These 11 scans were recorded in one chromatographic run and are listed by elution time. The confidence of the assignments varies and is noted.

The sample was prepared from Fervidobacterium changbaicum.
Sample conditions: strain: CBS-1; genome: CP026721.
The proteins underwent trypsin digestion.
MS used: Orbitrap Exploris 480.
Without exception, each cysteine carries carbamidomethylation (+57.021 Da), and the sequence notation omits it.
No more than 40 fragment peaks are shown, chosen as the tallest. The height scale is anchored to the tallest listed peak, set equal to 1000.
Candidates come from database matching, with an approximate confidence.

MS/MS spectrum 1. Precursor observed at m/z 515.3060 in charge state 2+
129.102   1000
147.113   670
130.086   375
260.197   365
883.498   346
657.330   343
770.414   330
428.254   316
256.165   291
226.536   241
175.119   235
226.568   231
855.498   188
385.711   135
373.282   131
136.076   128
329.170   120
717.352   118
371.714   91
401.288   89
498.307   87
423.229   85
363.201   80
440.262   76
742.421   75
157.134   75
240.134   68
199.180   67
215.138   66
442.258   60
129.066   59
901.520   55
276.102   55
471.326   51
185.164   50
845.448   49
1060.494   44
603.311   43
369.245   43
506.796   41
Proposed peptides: no confident match

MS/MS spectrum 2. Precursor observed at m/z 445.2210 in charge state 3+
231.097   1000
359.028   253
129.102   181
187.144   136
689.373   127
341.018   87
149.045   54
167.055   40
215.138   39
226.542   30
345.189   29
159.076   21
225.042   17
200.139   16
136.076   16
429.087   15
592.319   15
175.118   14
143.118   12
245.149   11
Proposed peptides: not identified

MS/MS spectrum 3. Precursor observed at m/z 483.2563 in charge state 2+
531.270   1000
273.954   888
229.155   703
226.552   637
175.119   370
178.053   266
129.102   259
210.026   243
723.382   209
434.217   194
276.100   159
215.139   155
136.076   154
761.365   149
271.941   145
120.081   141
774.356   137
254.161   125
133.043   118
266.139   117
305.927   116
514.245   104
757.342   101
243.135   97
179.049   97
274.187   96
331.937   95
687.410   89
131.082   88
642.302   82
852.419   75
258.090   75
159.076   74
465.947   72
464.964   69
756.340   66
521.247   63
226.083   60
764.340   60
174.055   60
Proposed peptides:
- LEAYSQVR (low)
Explained peaks: 175.119 is y(1); 723.382 is y(6); 215.139 is a(2); 136.076 is imm. Y; 774.356 is b(7)-NH3; 243.135 is b(2); 274.187 is y(2); 852.419 is y(7)

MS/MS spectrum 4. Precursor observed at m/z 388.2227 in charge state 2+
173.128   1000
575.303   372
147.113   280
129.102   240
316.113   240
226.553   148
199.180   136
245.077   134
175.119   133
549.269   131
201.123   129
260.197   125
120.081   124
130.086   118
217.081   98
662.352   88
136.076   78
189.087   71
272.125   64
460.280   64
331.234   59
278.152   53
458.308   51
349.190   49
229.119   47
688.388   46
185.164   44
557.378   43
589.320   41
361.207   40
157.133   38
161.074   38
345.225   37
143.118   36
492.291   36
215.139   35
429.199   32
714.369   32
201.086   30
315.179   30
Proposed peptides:
- ILAEAMK (low)
- IIAEAMK (low)
I/L variants: identical fragment masses.
Explained peaks (best match): 147.113 is y(1); 129.102 is y(1)-H2O; 199.180 is a(2); 549.269 is y(5); 130.086 is y(1)-NH3; 662.352 is y(6); 278.152 is y(2); 349.190 is y(3)

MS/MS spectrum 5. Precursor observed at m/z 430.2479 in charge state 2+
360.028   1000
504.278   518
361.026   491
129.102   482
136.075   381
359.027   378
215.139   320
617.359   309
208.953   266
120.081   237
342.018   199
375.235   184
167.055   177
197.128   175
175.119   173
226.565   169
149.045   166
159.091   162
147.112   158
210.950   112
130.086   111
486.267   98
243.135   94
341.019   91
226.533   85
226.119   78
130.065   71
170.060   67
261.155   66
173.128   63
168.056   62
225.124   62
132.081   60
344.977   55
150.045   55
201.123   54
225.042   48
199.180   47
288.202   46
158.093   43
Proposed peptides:
- ELIESLR (fairly high)
PTMs: none; Share of listed intensity explained: 25%; Order taken from the database: E1-L2
Explained peaks: 504.278 is y(4); 215.139 is a(2); 617.359 is y(5); 375.235 is y(3); 175.119 is y(1); 486.267 is y(4)-H2O; 243.135 is b(2); 225.124 is b(2)-H2O; 288.202 is y(2); 158.093 is y(1)-NH3

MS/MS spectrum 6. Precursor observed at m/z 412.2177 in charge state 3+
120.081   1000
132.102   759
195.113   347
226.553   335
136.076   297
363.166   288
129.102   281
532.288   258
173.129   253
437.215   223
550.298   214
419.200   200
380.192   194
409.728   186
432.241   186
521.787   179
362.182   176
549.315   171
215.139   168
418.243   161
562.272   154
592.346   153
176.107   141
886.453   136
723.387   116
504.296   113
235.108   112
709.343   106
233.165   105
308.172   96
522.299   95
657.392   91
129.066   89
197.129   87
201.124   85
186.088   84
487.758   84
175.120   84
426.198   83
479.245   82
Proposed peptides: no peptide assigned

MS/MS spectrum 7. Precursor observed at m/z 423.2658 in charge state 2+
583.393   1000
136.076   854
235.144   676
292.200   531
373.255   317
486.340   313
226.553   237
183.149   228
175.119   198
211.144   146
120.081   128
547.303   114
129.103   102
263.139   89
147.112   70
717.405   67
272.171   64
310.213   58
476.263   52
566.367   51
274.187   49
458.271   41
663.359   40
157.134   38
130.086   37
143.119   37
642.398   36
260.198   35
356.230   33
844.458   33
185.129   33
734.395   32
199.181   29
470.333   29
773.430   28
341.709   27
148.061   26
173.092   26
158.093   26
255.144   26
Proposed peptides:
- YVPLVVR (fairly high)
PTMs: none; Share of listed intensity explained: 77%; Order taken from the database: Y1-V2
Explained peaks: 583.393 is y(5); 136.076 is imm. Y; 235.144 is a(2); 292.200 is y(5)²⁺; 373.255 is y(3); 486.340 is y(4); 183.149 is int PL-CO; 175.119 is y(1); 211.144 is int PL; 263.139 is b(2); 310.213 is int VPL; 566.367 is y(5)-NH3; 274.187 is y(2); 356.230 is y(3)-NH3; 158.093 is y(1)-NH3

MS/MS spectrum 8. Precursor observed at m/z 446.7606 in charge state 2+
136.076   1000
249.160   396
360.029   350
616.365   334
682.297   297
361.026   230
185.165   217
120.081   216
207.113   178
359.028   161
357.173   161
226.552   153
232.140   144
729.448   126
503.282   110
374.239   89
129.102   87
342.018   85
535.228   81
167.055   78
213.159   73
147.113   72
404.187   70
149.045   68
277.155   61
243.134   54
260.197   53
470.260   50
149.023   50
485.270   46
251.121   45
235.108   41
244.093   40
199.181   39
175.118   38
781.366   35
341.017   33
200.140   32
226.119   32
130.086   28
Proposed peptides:
- YLIENLK (fairly high)
PTMs: none; Share of listed intensity explained: 47%; Order taken from the database: none
Explained peaks: 136.076 is imm. Y; 249.160 is a(2); 616.365 is y(5); 729.448 is y(6); 503.282 is y(4); 374.239 is y(3); 129.102 is y(1)-H2O; 147.113 is y(1); 277.155 is b(2); 243.134 is int IE; 260.197 is y(2); 470.260 is int LIEN; 485.270 is y(4)-H2O; 244.093 is int EN; 130.086 is y(1)-NH3
Probable second peptide in the scan: LVFMGDGR, 2+, precursor 447.73. Ions: 175.118 is y(1); 213.159 is b(2); 232.140 is y(2); 404.187 is y(4); 535.228 is y(5); 682.297 is y(6); 781.366 is y(7)

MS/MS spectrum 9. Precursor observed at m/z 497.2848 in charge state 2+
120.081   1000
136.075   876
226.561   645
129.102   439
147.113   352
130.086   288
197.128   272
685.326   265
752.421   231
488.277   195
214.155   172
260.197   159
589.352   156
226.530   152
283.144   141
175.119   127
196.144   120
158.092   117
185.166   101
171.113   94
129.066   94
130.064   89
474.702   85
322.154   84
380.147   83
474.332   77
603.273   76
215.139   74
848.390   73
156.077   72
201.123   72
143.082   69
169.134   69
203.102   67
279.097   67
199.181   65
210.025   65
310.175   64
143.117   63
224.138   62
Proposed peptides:
- QIYDTILK (fairly high)
PTMs: none; Share of listed intensity explained: 43%; Order taken from the database: Q1-I2, T5-I6
Explained peaks: 136.075 is imm. Y; 129.102 is y(1)-H2O; 147.113 is y(1); 130.086 is y(1)-NH3; 752.421 is y(6); 488.277 is precursor-H2O²⁺; 214.155 is a(2); 260.197 is y(2); 589.352 is y(5); 380.147 is int YDT; 474.332 is y(4); 603.273 is b(5)-H2O; 224.138 is b(2)-H2O

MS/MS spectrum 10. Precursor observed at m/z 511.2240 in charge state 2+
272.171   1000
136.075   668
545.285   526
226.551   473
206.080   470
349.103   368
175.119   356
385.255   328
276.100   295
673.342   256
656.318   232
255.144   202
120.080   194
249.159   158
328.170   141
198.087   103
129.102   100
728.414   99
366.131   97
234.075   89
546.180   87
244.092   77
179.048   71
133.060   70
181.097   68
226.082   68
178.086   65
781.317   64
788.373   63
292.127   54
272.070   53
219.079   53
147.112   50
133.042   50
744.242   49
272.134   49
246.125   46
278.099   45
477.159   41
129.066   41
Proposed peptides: not identified

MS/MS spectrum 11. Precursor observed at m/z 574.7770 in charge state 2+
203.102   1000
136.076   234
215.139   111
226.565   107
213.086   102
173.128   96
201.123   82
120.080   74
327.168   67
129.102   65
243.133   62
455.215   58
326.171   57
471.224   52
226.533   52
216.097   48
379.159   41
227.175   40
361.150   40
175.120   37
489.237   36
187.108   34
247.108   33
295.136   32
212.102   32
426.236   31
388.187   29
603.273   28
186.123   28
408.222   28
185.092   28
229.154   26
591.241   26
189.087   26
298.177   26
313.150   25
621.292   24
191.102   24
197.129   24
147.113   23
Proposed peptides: no confident match